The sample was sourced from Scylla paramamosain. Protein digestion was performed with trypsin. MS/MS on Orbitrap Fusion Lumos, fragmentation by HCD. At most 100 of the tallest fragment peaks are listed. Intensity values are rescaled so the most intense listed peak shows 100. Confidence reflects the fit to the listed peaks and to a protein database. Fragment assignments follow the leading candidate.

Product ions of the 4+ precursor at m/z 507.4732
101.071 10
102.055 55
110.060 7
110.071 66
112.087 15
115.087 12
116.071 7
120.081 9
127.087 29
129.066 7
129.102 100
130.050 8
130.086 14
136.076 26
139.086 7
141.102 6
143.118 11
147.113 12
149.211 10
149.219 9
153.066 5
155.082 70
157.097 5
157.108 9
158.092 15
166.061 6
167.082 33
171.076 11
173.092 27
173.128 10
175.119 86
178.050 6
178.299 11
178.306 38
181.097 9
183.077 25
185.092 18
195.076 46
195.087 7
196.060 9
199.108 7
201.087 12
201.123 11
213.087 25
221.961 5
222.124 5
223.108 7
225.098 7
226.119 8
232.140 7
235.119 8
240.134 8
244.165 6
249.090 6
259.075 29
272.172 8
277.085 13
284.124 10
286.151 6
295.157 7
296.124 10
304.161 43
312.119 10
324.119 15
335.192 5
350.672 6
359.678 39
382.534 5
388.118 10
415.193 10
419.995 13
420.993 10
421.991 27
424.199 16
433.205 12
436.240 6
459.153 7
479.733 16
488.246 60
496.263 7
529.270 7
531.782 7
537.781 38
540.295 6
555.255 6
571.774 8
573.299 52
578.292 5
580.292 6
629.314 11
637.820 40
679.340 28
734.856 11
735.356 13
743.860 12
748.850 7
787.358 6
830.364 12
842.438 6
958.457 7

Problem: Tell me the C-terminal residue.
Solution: Arginine, symbol R.

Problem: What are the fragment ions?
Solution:
- y1, 175.119
- y7^2, 488.246
- a1, 102.055
- y9^2, 573.299
- y2, 304.161
- y10^2, 637.820
- y5^2, 359.678
- y8^2, 537.781
- a2, 173.092
- b2-H2O, 183.077
- y6^2, 424.199
- y7-NH3^2, 479.733
- imm R-NH3, 112.087
- y1-NH3, 158.092
- y6-NH3, 830.364
- y3, 433.205
- b2, 201.087
- y3-H2O, 415.193
- b3-H2O, 312.119
- y1-H2O, 157.108
- b4-H2O, 459.153
- y7-NH3, 958.457
- y4^2, 295.157
- y8-NH3^2, 529.270
- y5-H2O^2, 350.672
- y2-H2O, 286.151
- y9^3, 382.534

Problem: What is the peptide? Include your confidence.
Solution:
- EAEM(ox)EM(ox)EAVKEEREER (prob. 0.99)

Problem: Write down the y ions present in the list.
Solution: y1, y2, y3, y4, y5, y6, y7, y8, y9 and y10.

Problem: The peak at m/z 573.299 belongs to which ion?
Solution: m/z 573.299 represents y9^2, namely the last 9 residues (AVKEEREER), charge 2+.